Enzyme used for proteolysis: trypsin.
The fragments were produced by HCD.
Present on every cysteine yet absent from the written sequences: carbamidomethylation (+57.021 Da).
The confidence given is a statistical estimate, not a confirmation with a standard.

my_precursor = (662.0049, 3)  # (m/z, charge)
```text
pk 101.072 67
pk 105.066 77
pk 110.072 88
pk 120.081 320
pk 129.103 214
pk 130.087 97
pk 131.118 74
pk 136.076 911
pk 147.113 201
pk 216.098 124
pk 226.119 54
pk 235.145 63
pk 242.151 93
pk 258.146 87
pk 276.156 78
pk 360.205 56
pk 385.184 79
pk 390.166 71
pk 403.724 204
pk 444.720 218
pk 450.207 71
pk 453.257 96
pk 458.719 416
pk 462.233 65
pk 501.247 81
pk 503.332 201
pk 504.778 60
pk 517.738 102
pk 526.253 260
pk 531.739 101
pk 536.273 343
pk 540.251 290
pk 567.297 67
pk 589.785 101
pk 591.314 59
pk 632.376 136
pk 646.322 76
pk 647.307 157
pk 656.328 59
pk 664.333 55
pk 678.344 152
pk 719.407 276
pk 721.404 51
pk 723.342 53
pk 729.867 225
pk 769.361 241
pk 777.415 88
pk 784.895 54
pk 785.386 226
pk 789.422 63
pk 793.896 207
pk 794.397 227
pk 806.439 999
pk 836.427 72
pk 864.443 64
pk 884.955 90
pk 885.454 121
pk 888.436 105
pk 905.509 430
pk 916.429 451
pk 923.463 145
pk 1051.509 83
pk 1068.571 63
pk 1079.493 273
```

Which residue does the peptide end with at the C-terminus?
Lysine (K).

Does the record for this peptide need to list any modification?
None.

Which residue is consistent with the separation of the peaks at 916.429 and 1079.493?
The residue matching the gap of 163.064 is tyrosine (Y), residue mass 163.063.

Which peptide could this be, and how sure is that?
SQERPGNFYVSSESIRK (secure, 99%)

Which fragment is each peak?
806.439 [y7], 136.076 [immonium Y], 916.429 [b8], 905.509 [y8], 458.719 [b8 2+], 120.081 [immonium F], 540.251 [b9 2+], 719.407 [y6], 1079.493 [b9], 769.361 [b7], 129.103 [y1-H2O], 403.724 [y7 2+], 503.332 [y4], 147.113 [y1], 632.376 [y5], 216.098 [b2], 885.454 [y15 2+ isotope], 888.436 [a8], 531.739 [b9-NH3 2+], 589.785 [b10 2+], 130.087 [y1-NH3], 453.257 [y8 2+], 884.955 [y15 2+], 501.247 [b4], 385.184 [b7 2+], 450.207 [b8-NH3 2+], 101.072 [immonium Q], 1068.571 [y9], 656.328 [precursor-NH3 3+], 360.205 [y6 2+]

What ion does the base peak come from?
m/z 806.439 is labelled y7, which refers to the last 7 residues (SSESIRK), charge 1+.

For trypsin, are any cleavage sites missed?
1 altogether: after R16.

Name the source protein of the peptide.
Phosphoinositide 3-kinase adapter protein 1 (PIK3AP1, Q6ZUJ8), residues 562 to 578.

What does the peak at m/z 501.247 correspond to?
m/z: 501.247 | Ion: b4 | Description: the first 4 residues (SQER), charge 1+